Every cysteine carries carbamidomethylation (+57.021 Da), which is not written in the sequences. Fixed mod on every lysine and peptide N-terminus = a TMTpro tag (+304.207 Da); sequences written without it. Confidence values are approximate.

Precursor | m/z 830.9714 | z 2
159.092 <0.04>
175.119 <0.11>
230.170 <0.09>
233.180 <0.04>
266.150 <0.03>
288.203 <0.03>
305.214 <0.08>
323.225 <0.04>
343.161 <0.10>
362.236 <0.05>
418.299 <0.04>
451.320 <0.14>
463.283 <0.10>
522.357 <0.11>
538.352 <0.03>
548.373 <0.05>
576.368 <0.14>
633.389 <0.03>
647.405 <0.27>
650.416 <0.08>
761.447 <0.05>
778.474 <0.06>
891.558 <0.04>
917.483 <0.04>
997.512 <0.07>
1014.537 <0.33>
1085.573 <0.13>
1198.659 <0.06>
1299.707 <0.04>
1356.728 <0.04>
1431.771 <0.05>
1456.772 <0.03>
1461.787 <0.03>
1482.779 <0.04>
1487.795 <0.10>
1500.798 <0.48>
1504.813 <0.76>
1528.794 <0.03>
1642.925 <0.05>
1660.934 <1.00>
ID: GTIAPPASTSWIR - 0.99
Mods: only the fixed ones
Calculated mass: 1659.9269 Da
Mass error: +0.8 ppm
Intensity explained: 51%
Bonds covered: 7 of 12
Source protein: Microtubule-actin cross-linking factor 1 isoform X1 (MACF1, A0A9F2QZF6)
Location: 429-441
Order taken from the database: P6-W11
Fragment annotation: 175.119: y1, 288.203: y2, 917.483: y8, 1014.537: y9, 1085.573: y10, 1198.659: y11, 1299.707: y12, 362.236: b1, 463.283: b2, 576.368: b3, 647.405: b4, 997.512: y9-NH3, 548.373: a3, 1660.934: p, 266.150: int(APP), 159.092: Imm-W, 305.214: cleaved tag

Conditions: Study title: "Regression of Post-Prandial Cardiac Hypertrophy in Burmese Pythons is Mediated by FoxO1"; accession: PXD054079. The sample under study is from Python bivittatus. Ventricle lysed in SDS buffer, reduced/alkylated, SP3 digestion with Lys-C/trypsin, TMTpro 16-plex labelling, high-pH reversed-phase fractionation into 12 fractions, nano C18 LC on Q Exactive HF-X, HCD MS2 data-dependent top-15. The sample: material: heart ventricle tissue; mixed: pooled feeding timepoints (TMT multiplex). The enzyme used for digestion was trypsin. The experiment used Q Exactive HF-X as its mass spectrometer. Note that fragments of known charge are reported as if singly charged.